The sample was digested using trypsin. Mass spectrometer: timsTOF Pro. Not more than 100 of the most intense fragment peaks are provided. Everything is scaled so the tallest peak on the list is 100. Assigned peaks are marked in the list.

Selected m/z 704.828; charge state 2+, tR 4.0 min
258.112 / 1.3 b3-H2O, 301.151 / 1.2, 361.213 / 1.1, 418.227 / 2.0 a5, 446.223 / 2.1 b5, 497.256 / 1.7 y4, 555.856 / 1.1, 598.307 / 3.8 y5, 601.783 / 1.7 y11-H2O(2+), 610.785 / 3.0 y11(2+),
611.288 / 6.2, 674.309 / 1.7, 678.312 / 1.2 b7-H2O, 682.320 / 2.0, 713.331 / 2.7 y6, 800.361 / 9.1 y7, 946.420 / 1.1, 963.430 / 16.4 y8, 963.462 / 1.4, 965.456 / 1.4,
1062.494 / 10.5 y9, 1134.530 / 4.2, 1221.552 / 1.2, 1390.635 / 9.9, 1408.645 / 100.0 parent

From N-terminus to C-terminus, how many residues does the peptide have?
It contains 13 residues.

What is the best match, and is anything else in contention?
TSSAVYSDTHGQR (0.99)

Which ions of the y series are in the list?
y4, y5, y6, y7, y8, y9 and y11.

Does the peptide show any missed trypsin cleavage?
There are none.